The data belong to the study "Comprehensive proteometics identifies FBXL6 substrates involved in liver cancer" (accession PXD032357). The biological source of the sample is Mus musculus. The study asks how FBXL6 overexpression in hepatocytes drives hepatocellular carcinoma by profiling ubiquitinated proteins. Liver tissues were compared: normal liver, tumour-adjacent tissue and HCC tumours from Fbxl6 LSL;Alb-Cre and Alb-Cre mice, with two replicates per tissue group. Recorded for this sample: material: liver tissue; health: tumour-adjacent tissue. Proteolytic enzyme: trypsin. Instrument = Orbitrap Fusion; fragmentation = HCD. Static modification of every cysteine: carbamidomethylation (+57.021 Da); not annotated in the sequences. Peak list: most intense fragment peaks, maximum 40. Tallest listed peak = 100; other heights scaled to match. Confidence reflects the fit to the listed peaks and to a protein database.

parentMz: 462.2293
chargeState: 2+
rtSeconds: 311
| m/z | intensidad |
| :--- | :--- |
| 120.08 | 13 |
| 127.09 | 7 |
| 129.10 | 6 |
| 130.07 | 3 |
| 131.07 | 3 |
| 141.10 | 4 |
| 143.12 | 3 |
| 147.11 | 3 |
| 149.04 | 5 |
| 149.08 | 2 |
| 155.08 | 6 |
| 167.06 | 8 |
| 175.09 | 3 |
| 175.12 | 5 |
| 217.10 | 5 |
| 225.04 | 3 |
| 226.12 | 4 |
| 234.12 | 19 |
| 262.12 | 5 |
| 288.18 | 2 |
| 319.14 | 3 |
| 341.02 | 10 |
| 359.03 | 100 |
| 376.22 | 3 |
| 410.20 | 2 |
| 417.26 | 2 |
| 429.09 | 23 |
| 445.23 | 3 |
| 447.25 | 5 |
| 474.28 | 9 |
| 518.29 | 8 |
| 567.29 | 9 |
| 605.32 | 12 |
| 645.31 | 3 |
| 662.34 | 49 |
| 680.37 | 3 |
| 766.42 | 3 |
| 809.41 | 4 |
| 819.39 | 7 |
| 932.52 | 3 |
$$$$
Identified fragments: 120.08: imm F; 175.12: y1; 234.12: a2; 262.12: b2; 319.14: b3; 417.26: y2; 474.28: y3; 605.32: y4; 645.31: y5-17; 662.34: y5; 809.41: y6
Sequences that fit:
1. NFGMGK[GG]R, probability 99%
Modified residues: a diglycine remnant of ubiquitin on K6; Precursor mass error: -0.3 ppm; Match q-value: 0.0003; Neutral mass: 922.444 Da